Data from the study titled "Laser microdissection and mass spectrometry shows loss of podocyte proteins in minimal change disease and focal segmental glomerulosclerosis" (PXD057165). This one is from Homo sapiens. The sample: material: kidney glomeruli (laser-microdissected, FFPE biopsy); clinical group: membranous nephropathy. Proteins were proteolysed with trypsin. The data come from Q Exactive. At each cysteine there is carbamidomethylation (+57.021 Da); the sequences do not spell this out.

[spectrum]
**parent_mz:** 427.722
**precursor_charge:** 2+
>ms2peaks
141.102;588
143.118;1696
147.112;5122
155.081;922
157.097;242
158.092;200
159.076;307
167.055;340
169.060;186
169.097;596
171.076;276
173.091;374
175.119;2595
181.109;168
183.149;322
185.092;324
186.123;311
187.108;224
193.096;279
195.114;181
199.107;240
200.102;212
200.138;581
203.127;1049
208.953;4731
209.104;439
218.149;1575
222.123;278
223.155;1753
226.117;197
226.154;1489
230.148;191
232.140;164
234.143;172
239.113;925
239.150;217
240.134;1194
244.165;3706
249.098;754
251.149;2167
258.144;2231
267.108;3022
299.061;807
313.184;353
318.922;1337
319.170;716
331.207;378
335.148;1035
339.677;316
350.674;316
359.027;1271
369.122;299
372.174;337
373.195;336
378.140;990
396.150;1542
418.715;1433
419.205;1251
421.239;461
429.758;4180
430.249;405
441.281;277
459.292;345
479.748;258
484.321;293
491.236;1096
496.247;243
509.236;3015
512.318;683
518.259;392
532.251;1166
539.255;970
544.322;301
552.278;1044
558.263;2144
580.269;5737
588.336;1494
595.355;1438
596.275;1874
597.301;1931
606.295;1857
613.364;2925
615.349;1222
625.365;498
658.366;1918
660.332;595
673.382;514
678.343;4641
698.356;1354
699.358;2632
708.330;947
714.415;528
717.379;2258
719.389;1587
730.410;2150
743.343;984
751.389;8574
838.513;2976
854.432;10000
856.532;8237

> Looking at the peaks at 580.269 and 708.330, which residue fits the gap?
gap=128.061; residue=glutamine (Q); residue mass=128.059

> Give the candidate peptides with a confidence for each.
HEELAQK (almost certain, 99%)

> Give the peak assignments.
147.112 is y1, 230.148 is y4++, 239.113 is a2, 249.098 is b2-H2O, 258.144 is y2-NH3, 267.108 is b2, 313.184 is internal-LAQ, 350.674 is y6-NH3++, 372.174 is internal-EEL, 378.140 is b3-H2O, 396.150 is b3, 418.715 is precursor-H2O++, 419.205 is precursor-NH3++, 441.281 is y4-H2O, 459.292 is y4, 509.236 is b4, 552.278 is a5, 580.269 is b5, 588.336 is y5, 699.358 is y6-H2O, 708.330 is b6, 717.379 is y6, 854.432 is precursor

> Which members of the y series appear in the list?
y1, y4, y5 and y6.